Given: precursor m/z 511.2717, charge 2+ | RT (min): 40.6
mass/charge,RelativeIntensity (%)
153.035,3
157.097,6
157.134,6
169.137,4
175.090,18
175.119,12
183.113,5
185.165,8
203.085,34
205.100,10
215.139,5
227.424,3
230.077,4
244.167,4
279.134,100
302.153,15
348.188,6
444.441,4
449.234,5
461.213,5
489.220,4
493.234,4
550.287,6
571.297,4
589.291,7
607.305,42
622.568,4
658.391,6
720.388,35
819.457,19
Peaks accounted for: 348.188 -> y4 | 449.234 -> y5 | 550.287 -> y6 | 607.305 -> y7 | 720.388 -> y8 | 819.457 -> y9 | 203.085 -> b2 | 302.153 -> b3 | 589.291 -> y7-H2O | 175.090 -> a2
Call: MAVLGTTGSGK
Confidence: 0.99
Modifications: none
Error: +1.4 ppm
Share of listed intensity explained: 48%
Cleavages seen: 6 of 10
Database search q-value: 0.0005
Protein's organism: Aquifex aeolicus
Neutral mass: 1020.529 Da
Order not fixed by the main ion series: M1-A2, G8-K11

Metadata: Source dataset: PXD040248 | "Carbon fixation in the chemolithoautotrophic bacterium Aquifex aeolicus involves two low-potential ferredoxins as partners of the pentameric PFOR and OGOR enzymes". Sample: Aquifex aeolicus. Conditions of this sample: strain: VF5; material: cells; medium: SME mineral medium with thiosulfate under H2/CO2; time: late exponential phase; extract: total protein extract (5% SDS), S-Trap digestion. Proteins were digested with trypsin. Spectra from Q Exactive, fragmentation method HCD.